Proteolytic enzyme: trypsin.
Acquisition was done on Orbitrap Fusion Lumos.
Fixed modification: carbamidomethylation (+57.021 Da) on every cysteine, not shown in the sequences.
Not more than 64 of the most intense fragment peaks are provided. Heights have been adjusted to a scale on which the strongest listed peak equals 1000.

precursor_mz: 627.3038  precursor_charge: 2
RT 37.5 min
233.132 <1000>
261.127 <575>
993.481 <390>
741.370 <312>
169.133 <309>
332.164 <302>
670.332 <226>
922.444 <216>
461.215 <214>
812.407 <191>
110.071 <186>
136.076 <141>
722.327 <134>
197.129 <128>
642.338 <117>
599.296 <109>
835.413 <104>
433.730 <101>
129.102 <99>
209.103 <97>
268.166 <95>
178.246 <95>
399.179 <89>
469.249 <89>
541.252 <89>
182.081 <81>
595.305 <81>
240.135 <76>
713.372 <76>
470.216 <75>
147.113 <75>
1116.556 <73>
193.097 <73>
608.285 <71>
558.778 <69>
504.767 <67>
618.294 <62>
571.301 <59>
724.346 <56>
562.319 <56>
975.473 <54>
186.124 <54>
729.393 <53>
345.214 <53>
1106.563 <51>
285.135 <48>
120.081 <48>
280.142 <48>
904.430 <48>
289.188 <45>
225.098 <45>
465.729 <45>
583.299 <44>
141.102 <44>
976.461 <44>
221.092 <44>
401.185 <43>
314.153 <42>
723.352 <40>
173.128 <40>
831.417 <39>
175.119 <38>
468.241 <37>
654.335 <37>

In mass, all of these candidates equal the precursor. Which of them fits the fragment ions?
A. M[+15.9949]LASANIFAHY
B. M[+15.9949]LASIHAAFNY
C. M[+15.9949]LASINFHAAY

C fits best. b and y ions matched: 7 for A, 8 for B and 11 for C.

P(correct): 0.99
Peak assignments:
110.071: H immonium
120.081: F immonium
136.076: Y immonium
182.081: y1
197.129: b2-CH4SO
209.103: internal HA
233.132: a2
261.127: b2
268.166: b3-CH4SO
280.142: internal HAA
285.135: internal FH
314.153: b3-H2O
332.164: b3
399.179: internal NFH
401.185: b4-H2O
461.215: y4
465.729: b8(2+)
470.216: internal NFHA
595.305: parent-CH4SO(2+)
608.285: y5
618.294: parent-H2O(2+)
722.327: y6
729.393: b7-CH4SO
835.413: y7
904.430: y8-H2O
922.444: y8
975.473: y9-H2O
976.461: y9-NH3
993.481: y9
1106.563: y10